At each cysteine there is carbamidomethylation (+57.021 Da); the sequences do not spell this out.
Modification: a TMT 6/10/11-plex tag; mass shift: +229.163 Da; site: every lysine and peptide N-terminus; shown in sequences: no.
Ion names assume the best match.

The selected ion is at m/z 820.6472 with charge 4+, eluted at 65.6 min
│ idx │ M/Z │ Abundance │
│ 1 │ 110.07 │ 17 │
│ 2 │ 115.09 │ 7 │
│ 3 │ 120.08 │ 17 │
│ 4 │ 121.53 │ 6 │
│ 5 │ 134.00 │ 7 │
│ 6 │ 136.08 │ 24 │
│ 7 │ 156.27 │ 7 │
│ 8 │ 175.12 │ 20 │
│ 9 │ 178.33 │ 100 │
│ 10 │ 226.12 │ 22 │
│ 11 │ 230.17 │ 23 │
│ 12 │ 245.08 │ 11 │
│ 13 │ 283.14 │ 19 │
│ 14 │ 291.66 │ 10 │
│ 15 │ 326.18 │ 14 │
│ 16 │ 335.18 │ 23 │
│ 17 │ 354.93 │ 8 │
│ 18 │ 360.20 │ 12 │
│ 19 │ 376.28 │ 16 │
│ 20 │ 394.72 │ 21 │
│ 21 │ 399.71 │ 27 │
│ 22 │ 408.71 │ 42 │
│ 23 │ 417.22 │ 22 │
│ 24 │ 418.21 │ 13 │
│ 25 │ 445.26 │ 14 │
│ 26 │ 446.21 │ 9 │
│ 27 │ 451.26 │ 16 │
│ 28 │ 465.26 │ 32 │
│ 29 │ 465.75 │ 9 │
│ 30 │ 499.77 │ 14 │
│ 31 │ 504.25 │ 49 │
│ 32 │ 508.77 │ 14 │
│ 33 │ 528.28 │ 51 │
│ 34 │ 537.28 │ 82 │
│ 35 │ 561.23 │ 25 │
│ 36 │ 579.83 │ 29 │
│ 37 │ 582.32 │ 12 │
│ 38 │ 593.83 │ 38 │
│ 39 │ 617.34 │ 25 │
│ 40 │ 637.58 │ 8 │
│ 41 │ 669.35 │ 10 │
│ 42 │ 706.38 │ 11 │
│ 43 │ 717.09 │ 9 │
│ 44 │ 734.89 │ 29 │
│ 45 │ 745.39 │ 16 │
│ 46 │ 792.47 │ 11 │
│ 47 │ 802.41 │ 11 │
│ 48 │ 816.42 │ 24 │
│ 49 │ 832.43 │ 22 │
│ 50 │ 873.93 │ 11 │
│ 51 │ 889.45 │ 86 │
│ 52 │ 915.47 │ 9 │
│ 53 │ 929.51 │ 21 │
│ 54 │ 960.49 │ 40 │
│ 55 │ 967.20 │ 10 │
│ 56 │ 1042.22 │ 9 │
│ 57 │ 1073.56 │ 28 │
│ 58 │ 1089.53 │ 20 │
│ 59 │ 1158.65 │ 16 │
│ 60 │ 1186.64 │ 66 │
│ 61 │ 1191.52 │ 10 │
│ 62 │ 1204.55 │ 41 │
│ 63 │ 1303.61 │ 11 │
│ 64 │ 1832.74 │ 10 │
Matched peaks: {"y9+": 889.45, "b9++": 537.28, "b10+": 1186.64, "b9-H2O++": 528.28, "y5+": 504.25, "b6++": 408.71, "y12+": 1204.55, "y10+": 960.49, "b10++": 593.83, "b7++": 465.26, "b13++": 734.89, "b9+": 1073.56, "b6-H2O++": 399.71, "internal PQGYD": 561.23, "y6+": 617.34, "b6+": 816.42, "imm(Y)": 136.08, "cleaved tag": 230.17, "b5++": 335.18, "y4+": 417.22, "y8+": 832.43, "internal PQ": 226.12, "b7+": 929.51, "y1+": 175.12, "y11+": 1089.53, "internal PQG": 283.14, "imm(F)": 120.08, "imm(H)": 110.07, "y7+": 745.39, "a10+": 1158.65, "b3+": 445.26, "b8++": 508.77, "b5-H2O++": 326.18, "b8-H2O++": 499.77, "y3+": 360.20, "b4+": 582.32, "y13+": 1303.61, "b12++": 706.38, "b15++": 873.93, "internal DE": 245.08, "b5+": 669.35, "b4++": 291.66}
Top candidate: SGAHSFISGLPQGYDTEVDEAGSQLSGGQR
Match probability: 99%
Not ruled out: nothing close
Modified residues: only the fixed ones
Elemental formula: C136[13C]4H216N39[15N]O51
Theoretical neutral mass: 3278.5643 Da
Precursor error: -1.4 ppm
Matched intensity: 77%
Cleavages seen: 23 of 29
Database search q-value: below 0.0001
Source protein: Antigen peptide transporter 1 (TAP1, Q03518)
Organism: Homo sapiens
Measured neutral mass: 3278.560 Da

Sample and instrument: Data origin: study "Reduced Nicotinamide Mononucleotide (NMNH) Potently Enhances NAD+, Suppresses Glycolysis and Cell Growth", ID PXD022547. Sample source (organism): Homo sapiens. Sample conditions: material: cultured cells. The enzyme used for digestion was trypsin. How were the spectra acquired? On Orbitrap Fusion Lumos, using HCD.